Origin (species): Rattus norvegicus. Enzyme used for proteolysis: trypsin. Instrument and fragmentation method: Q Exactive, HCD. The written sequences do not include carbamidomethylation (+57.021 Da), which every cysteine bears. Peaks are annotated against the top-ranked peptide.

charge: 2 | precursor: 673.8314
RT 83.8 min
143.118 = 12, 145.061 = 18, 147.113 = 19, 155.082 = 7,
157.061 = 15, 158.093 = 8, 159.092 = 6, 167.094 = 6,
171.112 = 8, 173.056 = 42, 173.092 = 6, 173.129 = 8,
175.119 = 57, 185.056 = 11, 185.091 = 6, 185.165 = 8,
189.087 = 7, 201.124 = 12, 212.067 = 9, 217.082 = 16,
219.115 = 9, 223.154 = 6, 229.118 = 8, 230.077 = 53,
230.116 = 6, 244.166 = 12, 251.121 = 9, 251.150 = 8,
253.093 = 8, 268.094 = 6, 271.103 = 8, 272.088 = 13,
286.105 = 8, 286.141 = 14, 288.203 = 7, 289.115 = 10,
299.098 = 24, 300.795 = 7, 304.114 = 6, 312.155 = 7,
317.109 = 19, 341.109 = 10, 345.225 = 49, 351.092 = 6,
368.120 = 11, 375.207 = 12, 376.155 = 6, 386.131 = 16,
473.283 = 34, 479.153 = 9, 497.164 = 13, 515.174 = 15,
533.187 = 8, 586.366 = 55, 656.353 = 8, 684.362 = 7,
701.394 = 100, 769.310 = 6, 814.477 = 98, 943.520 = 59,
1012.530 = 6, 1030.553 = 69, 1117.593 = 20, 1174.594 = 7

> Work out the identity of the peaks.
175.119 y1, 288.203 y2, 345.225 y3, 473.283 y4, 586.366 y5, 701.394 y6, 814.477 y7, 943.520 y8, 1030.553 y9, 1117.593 y10, 173.056 b2, 230.077 b3, 317.109 b4, 533.187 b6, 158.093 y1-NH3, 684.362 y6-NH3, 212.067 b3-H2O, 299.098 b4-H2O, 386.131 b5-H2O, 515.174 b6-H2O, 145.061 a2, 289.115 a4, 143.118 int GI-CO, 171.112 int GI, 189.087 int SE-CO, 201.124 int LD-CO, 217.082 int SE, 229.118 int LD, 286.105 int SSE-H2O, 304.114 int SSE

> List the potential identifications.
1) N[Deamidated]GGSSELDLQGIR 98%